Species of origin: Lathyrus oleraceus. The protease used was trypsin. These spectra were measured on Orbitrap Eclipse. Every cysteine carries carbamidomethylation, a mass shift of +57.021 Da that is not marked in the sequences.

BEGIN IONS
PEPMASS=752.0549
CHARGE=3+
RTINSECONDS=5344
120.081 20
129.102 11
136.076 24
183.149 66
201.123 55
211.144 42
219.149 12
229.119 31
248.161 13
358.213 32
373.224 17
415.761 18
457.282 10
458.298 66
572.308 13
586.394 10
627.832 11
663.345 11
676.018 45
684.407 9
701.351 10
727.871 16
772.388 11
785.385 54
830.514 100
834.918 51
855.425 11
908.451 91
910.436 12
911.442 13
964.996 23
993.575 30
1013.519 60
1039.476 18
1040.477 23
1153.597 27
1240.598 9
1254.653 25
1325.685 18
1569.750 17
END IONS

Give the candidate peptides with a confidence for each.
- VEPLFVDEATCYPFKPLTK 99%

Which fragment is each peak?
  120.081 immonium F
  129.102 y1-H2O
  136.076 immonium Y
  183.149 internal PL-CO
  201.123 a2
  211.144 internal PL
  229.119 b2
  248.161 y2
  358.213 internal PLF
  373.224 internal PFK
  415.761 y7++
  457.282 internal PLFV
  458.298 y4
  572.308 internal PLFVD
  586.394 y5
  627.832 y10++
  663.345 y11++
  676.018 y17+++
  684.407 internal PFKPLT
  701.351 internal PLFVDE
  727.871 y12++
  785.385 y13++
  830.514 y7
  834.918 y14++
  908.451 y15++
  911.442 b8-H2O
  964.996 y16++
  993.575 y8
  1013.519 y17++
  1153.597 y9
  1254.653 y10
  1325.685 y11
  1569.750 y13